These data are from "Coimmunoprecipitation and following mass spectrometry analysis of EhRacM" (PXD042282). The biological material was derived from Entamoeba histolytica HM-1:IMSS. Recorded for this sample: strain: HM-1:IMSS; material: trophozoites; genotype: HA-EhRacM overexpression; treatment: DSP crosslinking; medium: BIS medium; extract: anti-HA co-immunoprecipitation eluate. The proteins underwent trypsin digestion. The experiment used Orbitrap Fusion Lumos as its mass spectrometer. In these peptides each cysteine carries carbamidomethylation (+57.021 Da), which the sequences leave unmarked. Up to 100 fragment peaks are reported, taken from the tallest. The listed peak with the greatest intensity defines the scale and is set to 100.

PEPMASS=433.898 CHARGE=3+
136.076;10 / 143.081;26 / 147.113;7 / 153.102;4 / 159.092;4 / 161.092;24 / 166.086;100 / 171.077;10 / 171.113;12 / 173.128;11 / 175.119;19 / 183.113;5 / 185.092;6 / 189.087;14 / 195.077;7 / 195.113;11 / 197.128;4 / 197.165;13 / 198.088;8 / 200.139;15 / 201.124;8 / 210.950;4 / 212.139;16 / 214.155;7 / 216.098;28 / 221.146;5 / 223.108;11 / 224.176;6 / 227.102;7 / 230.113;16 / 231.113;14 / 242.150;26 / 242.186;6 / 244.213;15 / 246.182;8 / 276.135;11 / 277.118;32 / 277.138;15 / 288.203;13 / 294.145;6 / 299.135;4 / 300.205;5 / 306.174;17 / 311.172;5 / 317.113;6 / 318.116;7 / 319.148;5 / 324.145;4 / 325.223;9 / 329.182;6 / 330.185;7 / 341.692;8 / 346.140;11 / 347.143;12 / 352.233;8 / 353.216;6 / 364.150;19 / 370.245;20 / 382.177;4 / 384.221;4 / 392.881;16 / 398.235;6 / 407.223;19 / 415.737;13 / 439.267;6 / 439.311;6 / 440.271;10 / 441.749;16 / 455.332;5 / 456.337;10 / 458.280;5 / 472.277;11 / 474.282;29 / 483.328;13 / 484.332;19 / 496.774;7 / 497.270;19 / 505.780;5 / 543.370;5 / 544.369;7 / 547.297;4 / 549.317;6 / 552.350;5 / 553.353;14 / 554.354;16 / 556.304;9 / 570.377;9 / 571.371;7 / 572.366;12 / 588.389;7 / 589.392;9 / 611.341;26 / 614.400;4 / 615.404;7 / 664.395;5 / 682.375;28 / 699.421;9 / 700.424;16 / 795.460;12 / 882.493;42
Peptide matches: {"STTQSIAHWIR": 0.99}
Mods: none
Backbone bonds with an ion: 9 of 10
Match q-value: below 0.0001
Stretches of unproven order: S1-T2
Ions assigned: 159.092 immonium W; 161.092 a2; 171.077 b2-H2O; 175.119 y1; 189.087 b2; 288.203 y2; 306.174 y4^2; 311.172 int QSI-H2O; 329.182 int QSI; 341.692 y5^2; 398.235 y6^2; 441.749 y7^2; 474.282 y3; 496.774 y8-H2O^2; 497.270 y8-NH3^2; 505.780 y8^2; 547.297 y9-H2O^2; 556.304 y9^2; 611.341 y4; 682.375 y5; 795.460 y6; 882.493 y7